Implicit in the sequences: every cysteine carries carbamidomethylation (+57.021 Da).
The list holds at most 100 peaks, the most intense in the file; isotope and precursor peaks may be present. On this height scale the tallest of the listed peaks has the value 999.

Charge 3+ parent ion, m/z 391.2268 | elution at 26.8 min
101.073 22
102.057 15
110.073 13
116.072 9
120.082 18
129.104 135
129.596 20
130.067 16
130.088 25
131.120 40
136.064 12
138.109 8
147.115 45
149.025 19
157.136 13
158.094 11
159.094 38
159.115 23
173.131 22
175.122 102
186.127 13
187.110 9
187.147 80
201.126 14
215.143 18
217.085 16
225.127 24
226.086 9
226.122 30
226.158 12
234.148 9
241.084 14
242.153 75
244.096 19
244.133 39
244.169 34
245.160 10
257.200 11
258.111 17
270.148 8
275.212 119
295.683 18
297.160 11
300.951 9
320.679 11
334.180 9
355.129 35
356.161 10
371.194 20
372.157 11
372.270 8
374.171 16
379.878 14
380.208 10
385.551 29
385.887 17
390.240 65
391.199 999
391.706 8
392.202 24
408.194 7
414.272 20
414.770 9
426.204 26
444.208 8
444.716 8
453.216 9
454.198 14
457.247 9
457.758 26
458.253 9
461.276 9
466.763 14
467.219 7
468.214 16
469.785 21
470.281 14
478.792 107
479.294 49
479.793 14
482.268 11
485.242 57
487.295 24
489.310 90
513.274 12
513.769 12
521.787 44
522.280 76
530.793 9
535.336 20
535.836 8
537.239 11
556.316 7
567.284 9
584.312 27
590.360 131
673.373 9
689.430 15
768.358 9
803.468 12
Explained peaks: no assignments
Sequences that fit: unidentified
Observed mass: 1170.659 Da

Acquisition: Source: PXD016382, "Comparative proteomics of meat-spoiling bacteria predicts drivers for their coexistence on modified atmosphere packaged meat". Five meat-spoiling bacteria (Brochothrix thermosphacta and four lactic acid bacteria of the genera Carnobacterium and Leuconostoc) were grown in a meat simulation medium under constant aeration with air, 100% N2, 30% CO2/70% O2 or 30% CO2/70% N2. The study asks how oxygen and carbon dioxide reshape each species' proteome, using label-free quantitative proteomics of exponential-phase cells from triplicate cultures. Recorded for this sample: material: bacterial cells; medium: meat simulation medium; time: exponential growth phase. The protease used was trypsin. How were the spectra acquired? On Q Exactive HF-X, using HCD.